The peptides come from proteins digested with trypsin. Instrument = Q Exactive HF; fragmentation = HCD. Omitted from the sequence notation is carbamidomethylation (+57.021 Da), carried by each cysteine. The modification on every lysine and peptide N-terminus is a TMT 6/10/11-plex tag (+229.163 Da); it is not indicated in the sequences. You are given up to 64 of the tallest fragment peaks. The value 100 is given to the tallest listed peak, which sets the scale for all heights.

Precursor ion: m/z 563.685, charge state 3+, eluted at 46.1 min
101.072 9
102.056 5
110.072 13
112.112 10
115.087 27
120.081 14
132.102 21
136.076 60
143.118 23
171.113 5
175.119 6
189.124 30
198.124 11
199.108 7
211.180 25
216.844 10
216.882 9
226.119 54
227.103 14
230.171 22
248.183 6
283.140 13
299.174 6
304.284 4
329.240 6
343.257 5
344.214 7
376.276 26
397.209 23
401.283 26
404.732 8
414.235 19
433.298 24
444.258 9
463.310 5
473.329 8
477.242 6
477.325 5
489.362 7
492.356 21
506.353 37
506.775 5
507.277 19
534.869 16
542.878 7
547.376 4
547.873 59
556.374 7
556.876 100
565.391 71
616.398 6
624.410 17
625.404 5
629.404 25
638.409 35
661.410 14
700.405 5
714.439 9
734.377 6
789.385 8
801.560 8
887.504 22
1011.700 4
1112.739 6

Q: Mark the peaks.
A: y1 +L 132.102; y2 +G 189.124; y4 +PQ 414.235; b3 +KLT 801.560; b3(2+) 401.283; b5 +PI 1011.700; b5(2+) 506.353; b6 +T 1112.739; b6(2+) 556.876; b7(2+) +Y 638.409; y2-18 171.113; y3-18 299.174; y4-17 397.209; b6-18(2+) 547.873; b7-18(2+) 629.404; int PQ-28 198.124; int TP 199.108; int PQ 226.119; int PQG 283.140; Imm-Q 101.072; Imm-Y 136.076; tag ion 230.171

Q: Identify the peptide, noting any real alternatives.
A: KLTPITYPQGL
Probability: 0.99

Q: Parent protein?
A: Ras-related C3 botulinum toxin substrate 1 (Rac1, Q6RUV5), residues 133 to 143 (shared; other genes: 1).

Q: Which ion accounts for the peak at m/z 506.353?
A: For m/z 506.353, the assignment is b5(2+): the first 5 residues (KLTPI), charge 2+.